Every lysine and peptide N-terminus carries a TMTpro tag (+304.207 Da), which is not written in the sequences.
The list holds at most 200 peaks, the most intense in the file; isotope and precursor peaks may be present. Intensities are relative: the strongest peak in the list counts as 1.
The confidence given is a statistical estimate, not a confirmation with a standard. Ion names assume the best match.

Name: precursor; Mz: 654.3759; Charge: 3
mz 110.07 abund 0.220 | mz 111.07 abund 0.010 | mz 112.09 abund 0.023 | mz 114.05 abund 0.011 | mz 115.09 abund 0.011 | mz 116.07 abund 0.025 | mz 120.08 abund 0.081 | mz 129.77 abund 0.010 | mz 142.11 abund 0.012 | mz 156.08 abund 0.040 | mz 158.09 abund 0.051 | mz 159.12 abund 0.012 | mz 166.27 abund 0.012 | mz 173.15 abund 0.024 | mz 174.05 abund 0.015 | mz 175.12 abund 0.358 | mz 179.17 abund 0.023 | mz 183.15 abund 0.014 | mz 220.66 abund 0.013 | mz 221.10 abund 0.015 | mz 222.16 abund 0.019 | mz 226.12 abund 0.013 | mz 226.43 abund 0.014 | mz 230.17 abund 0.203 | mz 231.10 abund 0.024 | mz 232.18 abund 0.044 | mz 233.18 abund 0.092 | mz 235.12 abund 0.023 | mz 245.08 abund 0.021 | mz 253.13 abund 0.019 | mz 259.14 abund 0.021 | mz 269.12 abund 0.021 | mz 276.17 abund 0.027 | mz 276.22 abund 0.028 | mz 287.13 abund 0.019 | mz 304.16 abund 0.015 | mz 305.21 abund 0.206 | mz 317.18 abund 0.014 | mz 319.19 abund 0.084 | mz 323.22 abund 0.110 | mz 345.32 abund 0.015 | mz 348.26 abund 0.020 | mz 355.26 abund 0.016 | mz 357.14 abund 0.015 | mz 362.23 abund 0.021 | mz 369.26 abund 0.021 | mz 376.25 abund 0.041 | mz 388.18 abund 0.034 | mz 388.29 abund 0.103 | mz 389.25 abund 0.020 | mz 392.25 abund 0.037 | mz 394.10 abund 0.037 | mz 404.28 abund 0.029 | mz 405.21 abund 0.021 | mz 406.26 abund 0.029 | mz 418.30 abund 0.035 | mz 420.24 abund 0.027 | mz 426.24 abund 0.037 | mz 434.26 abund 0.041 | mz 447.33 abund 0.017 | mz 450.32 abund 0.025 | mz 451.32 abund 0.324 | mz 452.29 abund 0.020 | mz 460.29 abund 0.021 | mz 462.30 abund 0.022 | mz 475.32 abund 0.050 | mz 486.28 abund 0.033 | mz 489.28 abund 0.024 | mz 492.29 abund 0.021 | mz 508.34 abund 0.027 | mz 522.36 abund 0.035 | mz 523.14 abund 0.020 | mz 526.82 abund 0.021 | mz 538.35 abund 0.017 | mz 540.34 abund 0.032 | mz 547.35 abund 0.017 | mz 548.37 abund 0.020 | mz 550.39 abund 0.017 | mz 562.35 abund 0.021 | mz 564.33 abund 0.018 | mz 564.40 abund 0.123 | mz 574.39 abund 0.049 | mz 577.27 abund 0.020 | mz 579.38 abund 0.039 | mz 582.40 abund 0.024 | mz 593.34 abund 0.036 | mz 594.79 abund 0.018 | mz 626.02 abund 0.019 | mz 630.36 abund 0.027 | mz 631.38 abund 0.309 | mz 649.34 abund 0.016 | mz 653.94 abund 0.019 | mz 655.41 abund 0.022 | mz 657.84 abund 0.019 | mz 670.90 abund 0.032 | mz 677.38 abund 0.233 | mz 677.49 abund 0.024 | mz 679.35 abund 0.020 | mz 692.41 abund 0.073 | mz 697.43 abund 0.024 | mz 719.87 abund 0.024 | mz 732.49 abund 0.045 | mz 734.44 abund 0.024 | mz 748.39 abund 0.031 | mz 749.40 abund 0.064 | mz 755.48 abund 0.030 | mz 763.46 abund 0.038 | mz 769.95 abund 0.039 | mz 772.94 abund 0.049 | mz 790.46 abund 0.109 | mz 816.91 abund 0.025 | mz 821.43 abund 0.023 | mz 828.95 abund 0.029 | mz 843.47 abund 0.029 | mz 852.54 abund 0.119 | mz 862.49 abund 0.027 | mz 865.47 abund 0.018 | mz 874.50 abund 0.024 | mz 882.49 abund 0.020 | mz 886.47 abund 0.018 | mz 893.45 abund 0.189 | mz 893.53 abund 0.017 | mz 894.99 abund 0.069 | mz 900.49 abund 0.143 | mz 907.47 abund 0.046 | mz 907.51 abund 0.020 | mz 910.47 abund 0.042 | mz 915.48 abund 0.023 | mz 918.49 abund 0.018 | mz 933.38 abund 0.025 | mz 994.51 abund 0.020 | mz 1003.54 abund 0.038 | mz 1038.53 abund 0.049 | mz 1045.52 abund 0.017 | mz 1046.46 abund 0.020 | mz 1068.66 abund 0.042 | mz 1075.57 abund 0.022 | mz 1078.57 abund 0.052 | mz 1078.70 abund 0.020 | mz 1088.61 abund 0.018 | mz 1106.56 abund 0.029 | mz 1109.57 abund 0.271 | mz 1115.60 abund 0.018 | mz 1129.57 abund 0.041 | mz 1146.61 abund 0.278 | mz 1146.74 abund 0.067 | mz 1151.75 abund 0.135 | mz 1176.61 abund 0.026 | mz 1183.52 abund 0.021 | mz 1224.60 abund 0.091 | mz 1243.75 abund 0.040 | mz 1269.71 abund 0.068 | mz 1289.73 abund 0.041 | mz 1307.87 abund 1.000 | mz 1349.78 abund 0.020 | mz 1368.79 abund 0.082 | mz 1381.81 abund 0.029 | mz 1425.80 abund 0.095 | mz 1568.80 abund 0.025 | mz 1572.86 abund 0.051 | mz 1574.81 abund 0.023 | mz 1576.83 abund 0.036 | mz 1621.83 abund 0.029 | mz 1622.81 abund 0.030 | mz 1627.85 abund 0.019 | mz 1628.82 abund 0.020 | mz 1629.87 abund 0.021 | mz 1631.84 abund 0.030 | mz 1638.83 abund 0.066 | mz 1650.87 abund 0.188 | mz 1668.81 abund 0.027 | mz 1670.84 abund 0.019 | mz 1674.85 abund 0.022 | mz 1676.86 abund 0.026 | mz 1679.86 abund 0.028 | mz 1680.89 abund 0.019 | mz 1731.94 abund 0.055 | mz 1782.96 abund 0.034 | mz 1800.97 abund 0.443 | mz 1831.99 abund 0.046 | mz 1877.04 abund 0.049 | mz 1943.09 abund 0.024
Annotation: y1 +R (175.12), y2 +T (276.17), y3 +I (389.25), y5 +GF (593.34), y6 +V (692.41), y7 +W[Dioxidation] (910.47), y8 +Q (1038.53), y9 +A (1109.57), y10 +D (1224.60), b1++ +K (369.26), b2 +D (852.54), b3++ +A (462.30), b5 +QW[Dioxidation] (1269.71), b7 +VG (1425.80), b8 +F (1572.86), b9++ +I (843.47), y1-NH3 (158.09), y2-NH3 (259.14), y7-NH3 (893.45), R-NH3 immonium (112.09), F immonium (120.08), whole tag (305.21)
Proposed peptide: KDAQW[Dioxidation]VGFITR, probability 90%
Chemical formula: C77[13C]14H143N19[15N]4O24 | Mass error: +1.6 ppm | Matched intensity: 20% | Backbone bonds with an ion: 10 of 10 | Protein match: Acid ceramidase (Asah1, Q9WV54) | Residues: 243-253 | Taxon: Mus musculus | Precursor neutral mass: 1960.106 Da | Stretches of unproven order: none

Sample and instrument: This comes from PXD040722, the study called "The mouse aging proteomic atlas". The sample derives from Mus musculus. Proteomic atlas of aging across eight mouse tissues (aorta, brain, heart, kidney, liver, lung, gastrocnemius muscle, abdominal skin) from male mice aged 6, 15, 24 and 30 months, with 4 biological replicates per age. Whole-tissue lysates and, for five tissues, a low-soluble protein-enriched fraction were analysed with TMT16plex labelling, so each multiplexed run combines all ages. The proteins were cleaved with trypsin. The data come from Orbitrap Fusion Lumos.